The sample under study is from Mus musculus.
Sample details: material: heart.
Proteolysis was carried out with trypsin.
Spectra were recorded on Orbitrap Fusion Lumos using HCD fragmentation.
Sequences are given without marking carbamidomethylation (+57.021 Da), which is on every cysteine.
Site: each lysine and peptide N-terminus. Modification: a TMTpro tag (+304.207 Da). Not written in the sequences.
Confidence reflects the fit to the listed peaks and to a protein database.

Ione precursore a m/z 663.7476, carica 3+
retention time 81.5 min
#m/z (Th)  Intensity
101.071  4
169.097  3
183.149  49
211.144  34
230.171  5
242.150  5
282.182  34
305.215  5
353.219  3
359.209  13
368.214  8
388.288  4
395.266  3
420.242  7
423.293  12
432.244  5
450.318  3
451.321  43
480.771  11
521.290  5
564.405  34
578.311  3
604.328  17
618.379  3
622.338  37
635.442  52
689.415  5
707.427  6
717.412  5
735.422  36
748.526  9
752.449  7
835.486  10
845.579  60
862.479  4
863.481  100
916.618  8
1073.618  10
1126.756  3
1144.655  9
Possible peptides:
1. DTTLQPLAPIALK	99%
Formula: C79[13C]14H159N17[15N]4O25
Error: +2.1 ppm
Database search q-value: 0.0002
Source protein: Nascent polypeptide-associated complex subunit alpha, muscle-specific form (Naca, P70670)
Protein positions: 505-517
Species: Mus musculus
Observed mass: 1988.221 Da
Fragment annotation:
451.32  y1 +K
564.41  y2 +L
635.44  y3 +A
748.53  y4 +I
845.58  y5 +P
423.29  y5++
916.62  y6 +A
1126.76  y8 +PL
420.24  b1 +D
521.29  b2 +T
622.34  b3 +T
735.42  b4 +L
863.48  b5 +Q
1073.62  b7 +PL
1144.66  b8 +A
604.33  b3-H2O
717.41  b4-H2O
707.43  a4
835.49  a5
169.10  int AP
183.15  int PL-CO
211.14  int PL
242.15  int LQ
282.18  int PLA
353.22  int APIA
395.27  int LAPI
101.07  Imm-Q
305.22  tag ion